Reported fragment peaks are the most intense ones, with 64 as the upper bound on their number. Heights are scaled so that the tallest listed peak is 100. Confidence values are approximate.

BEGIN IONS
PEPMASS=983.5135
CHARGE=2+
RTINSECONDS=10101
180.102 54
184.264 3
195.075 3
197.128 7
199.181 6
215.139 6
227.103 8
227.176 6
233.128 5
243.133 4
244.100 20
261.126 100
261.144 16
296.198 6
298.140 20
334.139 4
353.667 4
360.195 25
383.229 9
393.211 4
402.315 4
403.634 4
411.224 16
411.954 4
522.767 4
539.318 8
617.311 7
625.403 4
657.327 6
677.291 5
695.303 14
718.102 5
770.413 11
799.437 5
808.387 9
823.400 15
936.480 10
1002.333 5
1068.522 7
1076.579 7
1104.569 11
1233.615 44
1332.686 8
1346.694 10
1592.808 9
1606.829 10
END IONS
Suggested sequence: LM[+15.9949]VPEALKPYTGFEIIE [0.90]
Chemical formula: C92H144N18O27S; Calculated monoisotopic mass: 1965.0169 Da; Share of listed intensity explained: 48%; Protein match: Serine--tRNA ligase (serS, Q8KES6); Residues: 411-427; Protein's organism: Chlorobaculum tepidum; Order not fixed by the main ion series: L1-M2, P4-A6, P9-E14, I16-E17
Fragment ions:
261.126: b2
360.195: b3
298.140: internal PEA
411.224: internal PEAL
261.144: y2
695.303: internal PYTGFE
770.413: b7
1606.829: y14
1592.808: b14
539.318: internal PEALK
1068.522: y9
197.128: b2-CH4SO
296.198: b3-CH4SO
657.327: b6
334.139: internal GFE
243.133: y2-H2O

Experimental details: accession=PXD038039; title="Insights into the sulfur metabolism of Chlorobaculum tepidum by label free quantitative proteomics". The sample was obtained from Chlorobaculum tepidum TLS. The sample: material: whole cell lysate; time: 20 hours post incubation. Protein cleavage by trypsin. Peptides were fragmented with HCD.